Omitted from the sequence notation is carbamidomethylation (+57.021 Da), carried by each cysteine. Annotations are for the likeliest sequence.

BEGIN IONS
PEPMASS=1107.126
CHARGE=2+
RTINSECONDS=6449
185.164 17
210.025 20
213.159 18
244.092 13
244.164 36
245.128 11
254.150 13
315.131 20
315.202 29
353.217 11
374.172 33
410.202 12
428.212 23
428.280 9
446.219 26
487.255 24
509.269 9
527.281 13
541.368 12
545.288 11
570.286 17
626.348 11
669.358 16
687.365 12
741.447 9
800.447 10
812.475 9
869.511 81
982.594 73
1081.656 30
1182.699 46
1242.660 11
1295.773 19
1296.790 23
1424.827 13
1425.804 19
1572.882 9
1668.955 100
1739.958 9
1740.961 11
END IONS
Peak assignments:
y2 +PK	244.16
y3 +A	315.20
y4 +I	428.28
y5 +L	541.37
y7 +AE	741.45
y8 +A	812.48
y9 +G	869.51
y10 +I	982.59
y11 +V	1081.66
y12 +T	1182.70
y13 +L	1295.77
y14 +E	1424.83
y16 +PF	1668.96
y17 +A	1739.96
b2 +LV	213.16
b6	545.29
b6-H2O	527.28
a2	185.16
int. PF	245.13
int. PFE	374.17
int. PFEL	487.26
int. PFELTV	687.37
y17 isotope	1740.96
What it could be:
  LVSSSAPFELTVIGAAELIAPK (0.99)
PTMs: none
Monoisotopic mass: 2212.2355 Da
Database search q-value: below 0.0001
Source protein: Uncharacterized protein (SMACR_01469, A0A8S8ZTA1)
Residues: 111-132
Species: Sordaria macrospora
Observed mass: 2212.237 Da
Order not shown by the fragments: L1-V2, P7-F8, A16-E17, P21-K22

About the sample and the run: Sample: Sordaria macrospora. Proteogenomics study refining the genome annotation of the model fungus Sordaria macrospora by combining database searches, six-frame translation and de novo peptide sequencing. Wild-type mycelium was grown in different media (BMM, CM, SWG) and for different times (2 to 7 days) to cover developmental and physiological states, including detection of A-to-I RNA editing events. Conditions of this sample: strain: R19027 (wild type); genotype: wild type; genome: PRJNA391581; material: mycelium; time: 7 days; medium: BMM liquid medium; method: trypsin digestion, pH 8. The protease here was trypsin.